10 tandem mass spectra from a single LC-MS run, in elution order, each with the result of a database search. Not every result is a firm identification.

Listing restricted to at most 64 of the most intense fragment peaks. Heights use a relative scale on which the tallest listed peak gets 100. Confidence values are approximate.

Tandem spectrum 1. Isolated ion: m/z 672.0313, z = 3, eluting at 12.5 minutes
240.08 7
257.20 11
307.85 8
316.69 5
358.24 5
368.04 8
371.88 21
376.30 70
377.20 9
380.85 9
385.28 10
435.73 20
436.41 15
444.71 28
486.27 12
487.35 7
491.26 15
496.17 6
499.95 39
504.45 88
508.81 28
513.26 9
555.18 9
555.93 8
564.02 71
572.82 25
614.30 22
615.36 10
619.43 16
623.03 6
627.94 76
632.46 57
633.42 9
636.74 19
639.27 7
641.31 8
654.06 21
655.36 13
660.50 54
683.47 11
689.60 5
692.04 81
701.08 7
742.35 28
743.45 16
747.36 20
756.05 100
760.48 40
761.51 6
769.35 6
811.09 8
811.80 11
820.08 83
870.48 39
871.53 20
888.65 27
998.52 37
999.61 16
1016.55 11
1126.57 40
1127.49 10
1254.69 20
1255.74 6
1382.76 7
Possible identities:
  [+229.1629]-QQQQQQQQQQQK[+229.1629] [0.99]
Molecular formula: C77[13C]8H142N26[15N]2O28 | Monoisotopic mass: 2013.0757 Da | Precursor error: -1.8 ppm | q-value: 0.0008 | Neutral mass: 2013.072 Da
Annotation: b10^2 (756.05) | y2 (504.45) | b11^2 (820.08) | b9^2 (692.04) | b8^2 (627.94) | b7^2 (564.02) | y1 (376.30) | y3 (632.46) | y4 (760.48) | b7 (1126.57) | b5 (870.48) | b6^2 (499.95) | b6 (998.52) | b4 (742.35) | y6^2 (508.81) | y5^2 (444.71) | y5 (888.65) | y7^2 (572.82) | b3 (614.30) | b4^2 or y4-18^2 (371.88) | b8 (1254.69) | b10-18^2 or b10-17^2 (747.36) | b5^2 or y5-18^2 (435.73) | y8^2 (636.74) | b6+i (999.61) | b6-18^2 or b6-17^2 (491.26) | b2 (486.27) | y6 (1016.55) | b7+i (1127.49) | y1+i (377.20) | y4^2 (380.85) | y3+i (633.42) | b3^2 or y3-18^2 (307.85) | b11-18^2 (811.09) | b9 (1382.76) | y9^2 (701.08) | y4+i (761.51) | b8+i (1255.74) | y3^2 (316.69) | b1 (358.24)

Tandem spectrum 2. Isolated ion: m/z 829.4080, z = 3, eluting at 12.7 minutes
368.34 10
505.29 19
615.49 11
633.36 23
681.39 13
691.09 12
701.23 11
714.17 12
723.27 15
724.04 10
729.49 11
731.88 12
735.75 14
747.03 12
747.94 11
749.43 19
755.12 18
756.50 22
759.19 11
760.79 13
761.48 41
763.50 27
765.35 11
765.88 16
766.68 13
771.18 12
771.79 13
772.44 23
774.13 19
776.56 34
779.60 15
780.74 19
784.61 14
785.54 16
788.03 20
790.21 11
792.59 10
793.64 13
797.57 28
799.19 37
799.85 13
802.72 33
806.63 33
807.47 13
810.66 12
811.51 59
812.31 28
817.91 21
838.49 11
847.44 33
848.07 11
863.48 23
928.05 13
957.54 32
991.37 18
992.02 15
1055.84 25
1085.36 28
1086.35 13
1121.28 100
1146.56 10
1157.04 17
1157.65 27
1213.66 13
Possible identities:
  [+229.1629]-SQQQQQQQQQQQQQQMAR [0.90]
Molecular formula: C95[13C]4H165N36[15N]O36S | Monoisotopic mass: 2485.2043 Da | Precursor error: -0.9 ppm | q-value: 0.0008 | Neutral mass: 2485.202 Da
Annotation: b16^2 (1121.28) | b5-18 (811.51) | y6 (761.48) | b11^2 (799.19) | b6 or y15^2 (957.54) | b5-18+i (812.31) | b15^2 (1055.84) | b12^2 (863.48) | y5 (633.36) | y4 (505.29) | b17^2 (1157.04) | b8 (1213.66) | y12^2 (765.35)

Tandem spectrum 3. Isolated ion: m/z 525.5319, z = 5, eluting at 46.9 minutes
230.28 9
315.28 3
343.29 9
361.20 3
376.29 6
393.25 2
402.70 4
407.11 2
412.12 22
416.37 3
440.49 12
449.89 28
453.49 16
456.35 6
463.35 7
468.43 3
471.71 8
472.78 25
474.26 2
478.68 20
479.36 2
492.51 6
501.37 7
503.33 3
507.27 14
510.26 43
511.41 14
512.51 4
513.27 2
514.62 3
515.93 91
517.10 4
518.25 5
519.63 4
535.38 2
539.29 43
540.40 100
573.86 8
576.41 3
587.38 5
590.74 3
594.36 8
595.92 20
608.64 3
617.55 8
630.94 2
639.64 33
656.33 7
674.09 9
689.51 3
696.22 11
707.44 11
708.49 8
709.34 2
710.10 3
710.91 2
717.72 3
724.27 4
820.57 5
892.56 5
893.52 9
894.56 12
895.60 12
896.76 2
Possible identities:
  [+229.1629]-IK[+229.1629]IEHPGLSIGDTAK[+229.1629]K[+229.1629] [0.99]
Molecular formula: C108[13C]16H211N25[15N]4O31 | Monoisotopic mass: 2622.6244 Da | Precursor error: -0.5 ppm | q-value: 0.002 | Neutral mass: 2622.623 Da
Annotation: b5^2 (540.40) | y11^3 (515.93) | y6^2 (539.29) | y8^2 (639.64) | b8^3 (449.89) | y7^2 (595.92) | b9^3 (478.68) | y4^2 (453.49) | y9^2 (696.22) | b1 (343.29) | b8^2 (674.09) | b7^2 (617.55) | b4^2 (471.71) | y1 (376.29) | a1 (315.28)

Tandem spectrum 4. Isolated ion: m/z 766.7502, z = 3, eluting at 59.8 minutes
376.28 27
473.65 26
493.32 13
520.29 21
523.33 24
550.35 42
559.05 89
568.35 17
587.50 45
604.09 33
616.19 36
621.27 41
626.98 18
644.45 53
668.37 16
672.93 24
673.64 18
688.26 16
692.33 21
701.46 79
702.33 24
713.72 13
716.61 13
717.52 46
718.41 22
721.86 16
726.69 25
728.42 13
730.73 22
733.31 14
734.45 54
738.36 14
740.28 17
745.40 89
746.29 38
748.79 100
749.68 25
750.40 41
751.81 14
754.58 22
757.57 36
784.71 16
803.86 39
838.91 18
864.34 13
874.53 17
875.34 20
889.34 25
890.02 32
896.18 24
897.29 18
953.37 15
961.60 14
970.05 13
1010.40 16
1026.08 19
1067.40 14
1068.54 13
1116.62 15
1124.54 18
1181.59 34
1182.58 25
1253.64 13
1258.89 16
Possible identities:
  [+229.1629]-AGVLDGRFHYGTAFGGSK[+229.1629] [0.55]
  anything else [0.45]
Neutral mass: 2297.229 Da
Annotation: y9^2 (559.05) | b15^2 (890.02) | y1 (376.28) | b8^2 (523.33) | y3 (520.29) | b10^2 (673.64) | y9 (1116.62) | y10 (1253.64)

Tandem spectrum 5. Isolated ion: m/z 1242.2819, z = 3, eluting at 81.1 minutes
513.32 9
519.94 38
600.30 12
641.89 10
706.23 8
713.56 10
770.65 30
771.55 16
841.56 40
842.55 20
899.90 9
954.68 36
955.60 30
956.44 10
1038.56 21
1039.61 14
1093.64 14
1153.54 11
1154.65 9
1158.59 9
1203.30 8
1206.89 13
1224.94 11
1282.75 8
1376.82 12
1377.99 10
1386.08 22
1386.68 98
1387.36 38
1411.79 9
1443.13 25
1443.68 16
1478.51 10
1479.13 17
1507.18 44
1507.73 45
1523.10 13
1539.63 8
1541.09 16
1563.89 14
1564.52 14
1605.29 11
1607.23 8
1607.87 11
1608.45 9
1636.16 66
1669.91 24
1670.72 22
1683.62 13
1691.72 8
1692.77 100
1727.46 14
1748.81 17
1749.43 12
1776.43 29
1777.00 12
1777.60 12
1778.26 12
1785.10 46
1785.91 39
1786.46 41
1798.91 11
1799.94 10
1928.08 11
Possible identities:
  [+229.1629]-ILGSLGALPTEEEEEEEEEEEDK[+229.1629]YMLVR [0.99]
Molecular formula: C155[13C]8H260N34[15N]2O60S | Monoisotopic mass: 3723.8330 Da | Precursor error: -2.5 ppm | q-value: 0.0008 | Neutral mass: 3723.824 Da
Annotation: y23^2 (1507.18) | b7 (841.56) | y6^2 (519.94) | b8 (954.68) | b6 (770.65) | y21^2 (1443.13) | y11 (1669.91) | y20^2 (1386.08) | y11+i (1670.72) | y6 (1038.56) | b7+i (842.55) | y10 (1541.09) | b6+i (771.55) | y6+i (1039.61) | b23^2 (1523.10) | b4 (600.30) | y13 (1928.08) | y12 (1798.91) | y7 (1153.54) | y22^2 (1478.51) | y12+i (1799.94) | b5 (713.56) | y9 (1411.79) | b15^2 or y12^2 (899.90) | b3 (513.32) | y7+i (1154.65) | y27^2 (1691.72) | y25^2 (1607.23) | y8 (1282.75)

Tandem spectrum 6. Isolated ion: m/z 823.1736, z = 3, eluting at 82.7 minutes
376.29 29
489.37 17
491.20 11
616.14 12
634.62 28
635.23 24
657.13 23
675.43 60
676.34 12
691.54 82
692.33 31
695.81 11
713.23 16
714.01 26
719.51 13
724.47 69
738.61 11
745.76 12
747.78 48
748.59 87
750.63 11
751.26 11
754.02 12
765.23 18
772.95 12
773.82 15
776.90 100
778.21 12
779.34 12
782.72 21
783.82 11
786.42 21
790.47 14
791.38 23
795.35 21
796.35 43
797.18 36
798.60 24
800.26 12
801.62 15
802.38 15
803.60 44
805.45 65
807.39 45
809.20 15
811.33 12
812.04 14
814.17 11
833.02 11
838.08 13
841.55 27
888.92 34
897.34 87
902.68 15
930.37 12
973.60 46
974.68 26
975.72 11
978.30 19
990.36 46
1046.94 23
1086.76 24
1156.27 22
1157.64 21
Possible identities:
  [+229.1629]-DIK[+229.1629]PENLLLGLQGELK[+229.1629] [0.99]
Molecular formula: C104[13C]12H198N23[15N]3O31 | Monoisotopic mass: 2466.5030 Da | Precursor error: -1.6 ppm | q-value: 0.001 | Neutral mass: 2466.499 Da
Annotation: b10^2 (776.90) | b12^2 (897.34) | b8^2 (691.54) | y4 (675.43) | b9^2 (747.78) | b14^2 (990.36) | y7 (973.60) | y5 (803.60) | y1 (376.29) | y7+i (974.68) | y11^2 (714.01) | y8 (1086.76) | b15^2 (1046.94) | y10^2 (657.13) | y2 (489.37) | y4+i (676.34) | b11^2 (833.02)

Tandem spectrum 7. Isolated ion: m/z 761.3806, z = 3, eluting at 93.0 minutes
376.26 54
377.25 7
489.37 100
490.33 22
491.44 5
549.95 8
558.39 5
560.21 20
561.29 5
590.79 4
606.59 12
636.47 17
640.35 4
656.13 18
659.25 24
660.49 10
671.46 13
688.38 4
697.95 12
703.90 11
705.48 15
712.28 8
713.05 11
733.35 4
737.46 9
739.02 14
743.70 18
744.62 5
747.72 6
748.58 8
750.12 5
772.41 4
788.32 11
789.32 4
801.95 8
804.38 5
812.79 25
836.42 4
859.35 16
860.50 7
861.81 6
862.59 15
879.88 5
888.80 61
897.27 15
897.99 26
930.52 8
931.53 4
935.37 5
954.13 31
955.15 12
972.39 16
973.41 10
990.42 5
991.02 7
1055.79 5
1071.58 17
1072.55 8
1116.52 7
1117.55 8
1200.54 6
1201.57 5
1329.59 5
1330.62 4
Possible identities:
  [+42.0106]-MEGEAVEAIVEESETFIK[+229.1629] [0.99]
Molecular formula: C97[13C]4H161N20[15N]O36S | Monoisotopic mass: 2281.1238 Da | Precursor error: -1.7 ppm | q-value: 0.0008 | Neutral mass: 2281.120 Da
Annotation: y2 (489.37) | y1 (376.26) | b17^2 (954.13) | y12^2 (812.79) | b6 (659.25) | y2+i (490.33) | b5 (560.21) | y9^2 (656.13) | b10 (1071.58) | y3 (636.47) | b9 (972.39) | b8 (859.35) | b16^2 or y14^2 (897.27) | y11-18^2 (739.02) | y8^2 (606.59) | b7 (788.32) | b9+i (973.41) | y4 (737.46) | b10+i (1072.55) | y1+i (377.25) | b8+i (860.50) | b11 (1200.54) | b5+i (561.29) | b11+i (1201.57) | b12 (1329.59) | b12+i (1330.62) | b7+i (789.32)

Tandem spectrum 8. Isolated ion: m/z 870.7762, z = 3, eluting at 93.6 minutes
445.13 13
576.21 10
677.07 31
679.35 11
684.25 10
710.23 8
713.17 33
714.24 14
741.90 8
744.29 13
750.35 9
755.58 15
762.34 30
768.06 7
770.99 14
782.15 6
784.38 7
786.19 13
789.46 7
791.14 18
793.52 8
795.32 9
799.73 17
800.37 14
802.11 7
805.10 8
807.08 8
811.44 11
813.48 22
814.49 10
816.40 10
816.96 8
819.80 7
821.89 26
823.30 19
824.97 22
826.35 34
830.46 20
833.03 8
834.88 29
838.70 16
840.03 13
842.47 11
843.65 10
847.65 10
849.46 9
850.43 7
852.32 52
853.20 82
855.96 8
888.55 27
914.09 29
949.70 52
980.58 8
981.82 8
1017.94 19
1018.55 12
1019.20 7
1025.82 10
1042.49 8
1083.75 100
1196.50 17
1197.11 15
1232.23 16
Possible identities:
  [+229.1629]-LSEVAEAIQTVEVEVAHMPEAE [0.90]
Molecular formula: C110[13C]4H185N26[15N]O40S | Monoisotopic mass: 2609.3097 Da | Precursor error: -1.1 ppm | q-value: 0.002 | Neutral mass: 2609.307 Da
Annotation: b18^2 (1083.75) | b16^2 (949.70) | y6 (713.17) | b11-18^2 (677.07) | b15^2 (914.09) | b13-18^2 (791.14) | b20^2 (1196.50) | b21^2 (1232.23) | y6+i (714.24) | y4 (445.13) | y5 (576.21) | b12^2 (750.35) | b8 (1042.49) | y7 (784.38)

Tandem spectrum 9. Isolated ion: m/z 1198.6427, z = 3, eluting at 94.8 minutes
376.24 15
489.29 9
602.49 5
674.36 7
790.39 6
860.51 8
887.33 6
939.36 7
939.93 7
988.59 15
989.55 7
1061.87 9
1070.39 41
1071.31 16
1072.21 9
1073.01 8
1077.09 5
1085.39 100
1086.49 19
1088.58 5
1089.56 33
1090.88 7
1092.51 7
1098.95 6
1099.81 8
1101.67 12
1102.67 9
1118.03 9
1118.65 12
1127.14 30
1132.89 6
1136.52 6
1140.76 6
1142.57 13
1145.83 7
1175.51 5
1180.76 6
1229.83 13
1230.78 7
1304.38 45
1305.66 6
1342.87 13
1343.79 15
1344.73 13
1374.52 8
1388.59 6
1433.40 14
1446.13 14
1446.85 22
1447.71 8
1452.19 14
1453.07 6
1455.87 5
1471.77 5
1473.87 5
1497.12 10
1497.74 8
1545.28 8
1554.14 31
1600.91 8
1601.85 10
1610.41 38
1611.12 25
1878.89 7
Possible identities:
  [+229.1629]-TLMVDPTQEVQENYNFLLQLQEELLK[+229.1629] [0.99]
Molecular formula: C156[13C]8H263N35[15N]2O50S | Monoisotopic mass: 3592.9104 Da | Precursor error: -1.2 ppm | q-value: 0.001 | Neutral mass: 3592.906 Da
Annotation: y19^2 (1304.38) | b16^2 (1070.39) | b10 (1343.79) | y1 (376.24) | y6 (988.59) | y8 (1229.83) | b10+i (1344.73) | y9 (1342.87) | y7 (1101.67) | b23^2 (1497.12) | y7+i (1102.67) | y2 (489.29) | y5 (860.51) | y8+i (1230.78) | b14^2 (939.36) | y6+i (989.55) | b4 (674.36) | y3 (602.49) | b11 (1471.77) | y10 (1455.87)

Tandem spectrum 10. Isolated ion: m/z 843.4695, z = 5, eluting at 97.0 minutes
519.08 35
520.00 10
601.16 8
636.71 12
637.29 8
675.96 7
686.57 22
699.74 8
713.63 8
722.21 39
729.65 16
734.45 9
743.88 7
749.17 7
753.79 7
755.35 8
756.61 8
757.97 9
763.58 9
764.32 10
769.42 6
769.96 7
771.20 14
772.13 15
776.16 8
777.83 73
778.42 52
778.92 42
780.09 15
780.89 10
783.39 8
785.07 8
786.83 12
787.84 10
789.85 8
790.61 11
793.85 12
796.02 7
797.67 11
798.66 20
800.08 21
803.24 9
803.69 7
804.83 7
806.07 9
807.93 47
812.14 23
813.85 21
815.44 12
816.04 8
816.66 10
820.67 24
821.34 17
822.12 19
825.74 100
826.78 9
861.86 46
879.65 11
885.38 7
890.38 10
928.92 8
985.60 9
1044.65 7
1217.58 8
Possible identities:
  [+229.1629]-GSSGASVAAAAAAAVAVVESMVTATEVAPPPPPVEVPIRK[+229.1629] [0.60]
  anything else [0.40]
Neutral mass: 4212.311 Da
Annotation: y12^2 (778.42) | y11^2 (729.65) | b20^2 (928.92)

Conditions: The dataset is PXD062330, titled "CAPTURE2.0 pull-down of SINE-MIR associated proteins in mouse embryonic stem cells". Taxonomy: Mus musculus. Conditions of this sample: strain: embryonic stem cells; material: cells; extract: CAPTURE2.0 biotin pull-down (biotinylated dCas9 with MIR-targeting sgRNAs). enzyme=trypsin. Note that the data were acquired on Orbitrap Eclipse with CID fragmentation. Low-resolution MS/MS; allow 0.5 m/z on fragment masses.